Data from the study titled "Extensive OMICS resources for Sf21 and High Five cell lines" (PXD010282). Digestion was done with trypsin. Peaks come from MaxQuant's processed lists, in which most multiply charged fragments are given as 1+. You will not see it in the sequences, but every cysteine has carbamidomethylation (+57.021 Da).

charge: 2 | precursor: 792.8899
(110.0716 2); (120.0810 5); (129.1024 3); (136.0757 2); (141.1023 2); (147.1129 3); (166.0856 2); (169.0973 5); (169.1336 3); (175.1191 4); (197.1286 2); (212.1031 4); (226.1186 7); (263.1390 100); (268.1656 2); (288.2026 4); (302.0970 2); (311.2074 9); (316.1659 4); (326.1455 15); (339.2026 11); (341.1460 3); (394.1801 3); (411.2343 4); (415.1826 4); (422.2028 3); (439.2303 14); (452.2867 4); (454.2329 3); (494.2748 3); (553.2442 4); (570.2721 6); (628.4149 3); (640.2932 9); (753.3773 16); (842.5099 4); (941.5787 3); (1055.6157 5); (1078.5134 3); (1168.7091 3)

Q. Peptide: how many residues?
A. The peptide is 15 residues long.

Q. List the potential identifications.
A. IGEDPAGIPNNLMPF (almost certain, 99%)

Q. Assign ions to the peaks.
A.
ion	m/z
y1	166.09
y2	263.14
y3	394.18
b4	415.18
b7	640.29
b8	753.38
b11	1078.51
internal-PA-CO	141.10
internal-PA	169.10
internal-PN	212.10
internal-PAG	226.12
internal-GIP	268.17
internal-GED	302.10
internal-PNN	326.15
internal-PAGI	339.20
internal-DPAG	341.15
internal-IPNN	439.23
internal-PNNLM	570.27
F immonium	120.08

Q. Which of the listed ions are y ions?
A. y1, y2 and y3.

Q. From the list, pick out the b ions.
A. b4, b7, b8 and b11.